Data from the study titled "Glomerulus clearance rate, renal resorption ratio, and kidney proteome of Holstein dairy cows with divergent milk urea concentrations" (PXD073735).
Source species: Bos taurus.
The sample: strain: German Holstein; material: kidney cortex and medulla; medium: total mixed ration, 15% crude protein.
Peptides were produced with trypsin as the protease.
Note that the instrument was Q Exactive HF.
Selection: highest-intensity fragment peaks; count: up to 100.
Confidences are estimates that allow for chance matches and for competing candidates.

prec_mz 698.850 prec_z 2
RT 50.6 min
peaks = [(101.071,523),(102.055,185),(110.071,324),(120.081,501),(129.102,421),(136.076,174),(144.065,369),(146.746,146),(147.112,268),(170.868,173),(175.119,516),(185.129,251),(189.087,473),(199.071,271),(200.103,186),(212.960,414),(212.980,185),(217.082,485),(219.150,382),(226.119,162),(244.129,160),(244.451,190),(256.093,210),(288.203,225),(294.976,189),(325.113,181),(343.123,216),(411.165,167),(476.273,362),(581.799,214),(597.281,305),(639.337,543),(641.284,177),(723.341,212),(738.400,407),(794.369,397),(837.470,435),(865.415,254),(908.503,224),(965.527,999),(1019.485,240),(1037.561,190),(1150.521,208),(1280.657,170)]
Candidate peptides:
1. DTGSAGAVVYSIEK, very high
Calculated monoisotopic mass: 1395.6882 Da; Bond coverage: 8 of 13; Protein: Cadherin related family member 2 (CDHR2, A0ABI0NJ88); Location: 231-244; Order taken from the database: D1-T2, G3-A5, S11-E13
Peak annotations: 102.055 is Imm-E, 129.102 is y1-18, 136.076 is Imm-Y, 147.112 is y1, 189.087 is a2, 199.071 is b2-18, 200.103 is int. AGA, 217.082 is b2, 256.093 is b3-18, 343.123 is b4-18, 476.273 is y4, 581.799 is y12-18^2+, 639.337 is y5, 641.284 is b8-18, 738.400 is y6, 837.470 is y7, 908.503 is y8, 965.527 is y9